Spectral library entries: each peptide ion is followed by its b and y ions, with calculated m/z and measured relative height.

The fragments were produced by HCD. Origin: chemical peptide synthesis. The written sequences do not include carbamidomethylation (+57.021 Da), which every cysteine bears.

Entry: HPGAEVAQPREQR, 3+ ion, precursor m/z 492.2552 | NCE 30
175.119 ... 3.00 <y1>; 235.119 ... 27.00 <b2>; 303.178 ... 12.00 <y2>;
442.738 ... 2.00 <y7^2+>; 556.794 ... 6.00 <y9^2+>; 586.794 ... 1.00 <b11^2+>;
591.289 ... 2.00 <b6>; 592.313 ... 13.00 <y10^2+>; 620.823 ... 71.00 <y11^2+>;
650.823 ... 2.00 <b12^2+>; 669.350 ... 100.00 <y12^2+>; 685.374 ... 1.00 <y5>

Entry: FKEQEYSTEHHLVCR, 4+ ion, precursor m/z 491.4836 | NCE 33
175.119 ... 7.00 <y1>; 267.140 ... 1.00 <b4^2+>; 276.171 ... 8.00 <b2>;
331.661 ... 5.00 <b5^2+>; 335.150 ... 12.00 <y2>; 342.684 ... 20.00 <y5^2+>;
351.175 ... 3.00 <y8^3+>; 380.186 ... 4.00 <y9^3+>; 405.213 ... 5.00 <b3>;
411.214 ... 37.01 <y6^2+>; 427.191 ... 4.00 <b10^3+>; 434.218 ... 24.00 <y3>;
434.540 ... 2.00 <y10^3+>; 475.735 ... 10.00 <y7^2+>; 526.259 ... 35.01 <y8^2+>;
533.272 ... 7.00 <b4>; 547.302 ... 37.01 <y4>; 569.775 ... 100.00 <y9^2+>;
605.953 ... 9.00 <y14^3+>; 651.306 ... 31.01 <y10^2+>; 662.314 ... 14.00 <b5>;
684.361 ... 41.99 <y5>; 715.828 ... 4.00 <y11^2+>; 821.420 ... 10.00 <y6>;
825.378 ... 1.00 <b6>; 844.378 ... 2.00 <y13^2+>; 950.463 ... 3.00 <y7>

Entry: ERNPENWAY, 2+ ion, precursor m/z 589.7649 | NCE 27
182.081 ... 89.01 <y1>; 253.118 ... 52.98 <y2>; 286.151 ... 7.00 <b2>;
313.648 ... 2.00 <b5^2+>; 370.670 ... 11.00 <b6^2+>; 400.194 ... 14.00 <b3>;
439.198 ... 6.00 <y3>; 463.709 ... 62.99 <b7^2+>; 497.247 ... 2.00 <b4>;
499.228 ... 32.01 <b8^2+>; 553.241 ... 2.00 <y4>; 626.289 ... 32.01 <b5>;
740.332 ... 100.00 <b6>; 779.336 ... 3.00 <y6>; 926.411 ... 75.00 <b7>;
997.449 ... 56.01 <b8>

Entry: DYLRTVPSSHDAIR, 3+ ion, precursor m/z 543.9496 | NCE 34
175.119 ... 33.01 <y1>; 274.645 ... 4.00 <b4^2+>; 279.098 ... 16.00 <b2>;
288.203 ... 7.00 <y2>; 306.167 ... 85.99 <y5^2+>; 325.169 ... 9.00 <b5^2+>;
349.683 ... 29.00 <y6^2+>; 359.240 ... 64.01 <y3>; 374.703 ... 5.00 <b6^2+>;
392.182 ... 2.00 <b3>; 393.199 ... 9.00 <y7^2+>; 423.229 ... 3.00 <b7^2+>;
441.725 ... 52.98 <y8^2+>; 474.267 ... 100.00 <y4>; 491.259 ... 1.00 <y9^2+>;
548.283 ... 14.00 <b4>; 578.791 ... 4.00 <b10^2+>; 611.326 ... 41.99 <y5>;
619.834 ... 4.00 <y11^2+>; 636.304 ... 11.00 <b11^2+>; 649.330 ... 32.01 <b5>;
671.823 ... 4.00 <b12^2+>; 676.376 ... 17.00 <y12^2+>; 698.358 ... 24.00 <y6>;
748.399 ... 47.00 <b6>; 757.907 ... 1.00 <y13^2+>; 785.390 ... 25.00 <y7>;
882.443 ... 30.00 <y8>; 932.484 ... 9.00 <b8>; 1019.516 ... 17.00 <b9>

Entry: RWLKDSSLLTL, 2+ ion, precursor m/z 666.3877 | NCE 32
132.102 ... 15.00 <y1>; 233.150 ... 100.00 <y2>; 343.188 ... 8.33 <b2>;
346.234 ... 8.33 <y3>; 437.233 ... 6.67 <b7^2+>; 456.272 ... 43.33 <b3>;
493.775 ... 33.33 <b8^2+>; 550.317 ... 30.00 <b9^2+>; 584.367 ... 25.00 <b4>;
600.840 ... 35.01 <b10^2+>; 699.394 ... 39.99 <b5>; 786.426 ... 15.00 <b6>;
873.458 ... 18.33 <b7>; 986.542 ... 71.68 <b8>; 1099.626 ... 79.98 <b9>

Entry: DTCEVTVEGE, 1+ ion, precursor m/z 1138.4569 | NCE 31
148.060 ... 8.00 <y1>; 217.082 ... 11.00 <b2>; 334.124 ... 22.00 <y3>;
377.113 ... 28.00 <b3>; 433.193 ... 11.00 <y4>; 506.155 ... 100.00 <b4>;
534.241 ... 11.00 <y5>; 605.224 ... 30.00 <b5>; 706.271 ... 33.01 <b6>

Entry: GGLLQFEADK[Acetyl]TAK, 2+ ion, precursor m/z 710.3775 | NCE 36
147.113 ... 9.00 <y1>; 218.150 ... 11.00 <y2>; 228.134 ... 100.00 <b3>;
319.198 ... 27.00 <y3>; 338.187 ... 3.00 <y6^2+>; 341.218 ... 15.00 <b4>;
469.277 ... 3.00 <b5>; 489.303 ... 39.99 <y4>; 604.330 ... 27.00 <y5>;
675.367 ... 43.99 <y6>; 804.410 ... 42.99 <y7>; 951.478 ... 85.01 <y8>;
1079.537 ... 23.00 <y9>; 1192.621 ... 8.00 <y10>

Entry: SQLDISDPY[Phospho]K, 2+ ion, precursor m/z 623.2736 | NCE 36
147.113 ... 1.00 <y1>; 216.098 ... 47.00 <b2>; 329.182 ... 4.00 <b3>;
390.142 ... 8.00 <y2>; 444.209 ... 4.00 <b4>; 487.195 ... 100.00 <y3>;
602.222 ... 9.00 <y4>; 689.254 ... 16.00 <y5>; 802.338 ... 10.00 <y6>;
917.365 ... 13.00 <y7>; 1030.449 ... 11.00 <y8>